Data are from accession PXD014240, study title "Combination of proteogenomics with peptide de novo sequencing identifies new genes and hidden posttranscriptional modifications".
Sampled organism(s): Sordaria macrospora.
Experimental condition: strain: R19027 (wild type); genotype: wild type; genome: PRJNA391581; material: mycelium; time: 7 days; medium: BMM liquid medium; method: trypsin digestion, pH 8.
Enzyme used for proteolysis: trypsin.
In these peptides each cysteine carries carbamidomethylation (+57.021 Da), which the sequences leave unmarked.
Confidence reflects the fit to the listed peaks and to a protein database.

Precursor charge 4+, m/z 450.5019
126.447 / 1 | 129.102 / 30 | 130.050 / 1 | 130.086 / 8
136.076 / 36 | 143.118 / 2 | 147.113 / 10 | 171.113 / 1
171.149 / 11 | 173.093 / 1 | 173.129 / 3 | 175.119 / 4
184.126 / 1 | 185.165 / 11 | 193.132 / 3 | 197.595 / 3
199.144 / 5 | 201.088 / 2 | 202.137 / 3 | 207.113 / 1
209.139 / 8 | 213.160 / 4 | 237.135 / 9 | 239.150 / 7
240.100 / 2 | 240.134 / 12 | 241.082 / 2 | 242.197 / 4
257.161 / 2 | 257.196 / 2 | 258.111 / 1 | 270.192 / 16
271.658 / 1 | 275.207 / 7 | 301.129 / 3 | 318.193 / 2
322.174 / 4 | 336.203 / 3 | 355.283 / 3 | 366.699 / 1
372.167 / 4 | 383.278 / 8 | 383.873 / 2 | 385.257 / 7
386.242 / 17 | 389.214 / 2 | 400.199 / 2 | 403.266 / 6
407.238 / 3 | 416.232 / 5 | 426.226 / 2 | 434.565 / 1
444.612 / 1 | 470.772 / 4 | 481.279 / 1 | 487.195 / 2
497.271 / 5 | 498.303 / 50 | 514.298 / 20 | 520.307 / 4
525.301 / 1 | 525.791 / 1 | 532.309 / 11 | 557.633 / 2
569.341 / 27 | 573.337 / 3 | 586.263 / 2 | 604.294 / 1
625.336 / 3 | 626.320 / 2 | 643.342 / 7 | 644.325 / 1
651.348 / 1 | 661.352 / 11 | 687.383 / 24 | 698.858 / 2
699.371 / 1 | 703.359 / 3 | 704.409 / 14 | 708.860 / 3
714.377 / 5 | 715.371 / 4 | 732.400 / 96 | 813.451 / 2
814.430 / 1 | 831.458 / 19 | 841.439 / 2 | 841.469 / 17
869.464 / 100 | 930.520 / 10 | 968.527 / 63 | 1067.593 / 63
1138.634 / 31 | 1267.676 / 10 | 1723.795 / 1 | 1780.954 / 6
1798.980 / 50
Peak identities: 147.11 y1; 275.21 y2; 403.27 y3; 202.14 y3 2+; 532.31 y4; 661.35 y5; 831.46 y7; 416.23 y7 2+; 930.52 y8; 651.35 y11 2+; 434.57 y11 3+; 708.86 y12 2+; 270.19 b2; 383.28 b3; 498.30 b4; 569.34 b5; 732.40 b6; 869.46 b7; 968.53 b8; 1067.59 b9; 1138.63 b10; 1267.68 b11; 698.86 b12 2+; 129.10 y1-H2O; 130.09 y1-NH3; 257.20 y2-H2O; 385.26 y3-H2O; 386.24 y3-NH3; 514.30 y4-H2O; 643.34 y5-H2O; 644.33 y5-NH3; 322.17 y5-H2O 2+; 714.38 y6-H2O; 813.45 y7-H2O; 814.43 y7-NH3; 481.28 b4-NH3; 715.37 b6-NH3; 426.23 b7-H2O 2+; 525.30 b9-H2O 2+; 525.79 b9-NH3 2+; 625.34 b11-H2O 2+; 242.20 a2; 355.28 a3; 704.41 a6; 841.47 a7; 1798.98 precursor; 143.12 internal VA-CO; 171.11 internal VA; 171.15 internal VV-CO; 173.09 internal AE-CO; 199.14 internal VV; 201.09 internal AE; 209.14 internal HV-CO; 237.14 internal HV; 257.16 internal QK; 301.13 internal YH; 336.20 internal HVV; 372.17 internal AYH; 400.20 internal YHV; 407.24 internal HVVA; 487.20 internal DAYH; 136.08 imm(Y)
Candidate sequences:
1) RLLDAYHVVAEEQKK - confident
Mods: none | Calculated monoisotopic mass: 1797.9737 Da | Bonds covered: 13 of 14 | Taxon: Sordaria macrospora | Neutral mass: 1797.978 Da | Residues the ladder does not order: R1-L2